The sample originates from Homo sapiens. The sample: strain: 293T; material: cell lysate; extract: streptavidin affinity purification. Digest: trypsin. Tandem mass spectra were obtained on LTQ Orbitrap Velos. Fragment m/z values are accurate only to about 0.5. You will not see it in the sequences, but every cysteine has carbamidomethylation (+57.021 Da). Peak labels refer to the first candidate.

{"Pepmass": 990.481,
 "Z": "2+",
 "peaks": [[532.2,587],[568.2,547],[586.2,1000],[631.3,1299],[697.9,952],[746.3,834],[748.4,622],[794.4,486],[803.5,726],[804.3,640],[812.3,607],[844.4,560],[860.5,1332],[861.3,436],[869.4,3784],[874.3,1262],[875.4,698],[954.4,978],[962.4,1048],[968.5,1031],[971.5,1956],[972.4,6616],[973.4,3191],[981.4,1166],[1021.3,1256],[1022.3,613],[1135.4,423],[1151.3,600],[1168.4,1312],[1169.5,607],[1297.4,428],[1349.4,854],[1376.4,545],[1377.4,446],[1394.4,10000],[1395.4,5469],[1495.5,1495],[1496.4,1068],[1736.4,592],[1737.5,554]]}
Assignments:
- 532.2: y4
- 568.2: b5-H2O
- 586.2: b5
- 631.3: y5
- 697.9: y11 2+
- 746.3: y6
- 748.4: y12 2+
- 794.4: b7-H2O
- 869.4: y14 2+
- 874.3: y7
- 875.4: y7 isotope
- 981.4: precursor-H2O 2+
- 1021.3: y8
- 1022.3: y8 isotope
- 1151.3: y9-NH3
- 1168.4: y9
- 1169.5: y9 isotope
- 1297.4: y10
- 1349.4: b11
- 1376.4: y11-H2O
- 1394.4: y11
- 1395.4: y11 isotope
- 1495.5: y12
- 1496.4: y12 isotope
- 1736.4: b14
- 1737.5: b14 isotope
Best hit: LENQTPEFFQDVCKPK 99%
PTMs: only the fixed ones
Molecular formula: C88H134N22O28S
Explained intensity: 66%
Bonds covered: 11 of 15
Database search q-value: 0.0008
Species: Homo sapiens
Neutral mass: 1978.947 Da
Stretches of unproven order: L1-E2, N3-Q4, C13-K14, P15-K16